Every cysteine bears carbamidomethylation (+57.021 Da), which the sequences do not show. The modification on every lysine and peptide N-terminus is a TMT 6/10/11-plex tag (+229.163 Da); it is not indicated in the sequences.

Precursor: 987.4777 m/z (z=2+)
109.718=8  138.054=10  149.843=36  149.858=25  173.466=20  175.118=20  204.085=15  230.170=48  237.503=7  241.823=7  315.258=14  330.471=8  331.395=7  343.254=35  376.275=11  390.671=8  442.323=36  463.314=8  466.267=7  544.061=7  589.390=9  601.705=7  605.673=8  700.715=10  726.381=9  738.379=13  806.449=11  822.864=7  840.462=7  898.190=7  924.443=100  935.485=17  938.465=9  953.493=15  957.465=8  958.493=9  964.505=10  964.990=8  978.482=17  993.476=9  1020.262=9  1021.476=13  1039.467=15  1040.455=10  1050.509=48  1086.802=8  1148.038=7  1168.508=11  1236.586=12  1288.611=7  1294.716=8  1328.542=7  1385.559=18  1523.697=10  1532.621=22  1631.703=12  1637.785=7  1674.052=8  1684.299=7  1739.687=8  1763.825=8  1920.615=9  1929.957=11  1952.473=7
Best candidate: LVFGCEN[Deamidated]GETGEIYR [secure]
Chemical formula: C83[13C]4H133N20[15N]O29S | Monoisotopic mass: 1972.9403 Da | Backbone bonds with an ion: 10 of 14 | Taxon: Chlamydomonas reinhardtii | Observed mass: 1972.941 Da | Residues whose order the peaks leave open: G8-E9, T10-E12, I13-Y14
Peak identities:
m/z 175.118: y1
m/z 738.379: y6
m/z 924.443: y8
m/z 1039.467: y9
m/z 1168.508: y10
m/z 1328.542: y11
m/z 1385.559: y12
m/z 1532.621: y13
m/z 1631.703: y14
m/z 343.254: b1
m/z 442.323: b2
m/z 589.390: b3
m/z 806.449: b5
m/z 935.485: b6
m/z 1050.509: b7
m/z 1236.586: b9
m/z 1523.697: b12
m/z 315.258: a1
m/z 978.482: parent-18(2+)
m/z 230.170: cleaved tag

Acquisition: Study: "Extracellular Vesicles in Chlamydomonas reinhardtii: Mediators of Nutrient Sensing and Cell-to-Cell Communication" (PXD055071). Organism of origin: Chlamydomonas reinhardtii. Sample details: material: extracellular vesicles from culture medium. Protein cleavage by trypsin. Fragmentation by HCD; spectra measured on Orbitrap Fusion.